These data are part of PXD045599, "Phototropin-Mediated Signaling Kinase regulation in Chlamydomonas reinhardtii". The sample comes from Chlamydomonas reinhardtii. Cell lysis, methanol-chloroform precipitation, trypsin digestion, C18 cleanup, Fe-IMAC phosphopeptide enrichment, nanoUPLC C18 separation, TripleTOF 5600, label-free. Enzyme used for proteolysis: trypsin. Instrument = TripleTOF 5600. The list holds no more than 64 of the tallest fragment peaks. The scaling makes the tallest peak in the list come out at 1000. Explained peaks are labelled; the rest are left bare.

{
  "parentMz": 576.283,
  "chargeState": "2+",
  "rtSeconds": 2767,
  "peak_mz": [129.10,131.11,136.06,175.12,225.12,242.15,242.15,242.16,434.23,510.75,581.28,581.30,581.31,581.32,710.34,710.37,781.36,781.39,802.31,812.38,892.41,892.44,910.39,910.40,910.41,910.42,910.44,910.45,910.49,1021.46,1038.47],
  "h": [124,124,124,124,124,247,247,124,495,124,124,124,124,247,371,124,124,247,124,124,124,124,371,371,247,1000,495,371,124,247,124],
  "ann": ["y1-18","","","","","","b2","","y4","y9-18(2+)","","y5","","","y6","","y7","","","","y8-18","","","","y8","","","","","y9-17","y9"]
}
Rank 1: LQEAEFASEK [0.99]
Modified residues: none | Elemental formula: C50H78N12O19 | Calculated mass: 1150.5506 Da | Intensity explained: 33% | Backbone bonds with an ion: 6 of 9 | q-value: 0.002 | Precursor neutral mass: 1150.551 Da | Termini: one end was not made by the enzyme | Order not fixed by the main ion series: A7-K10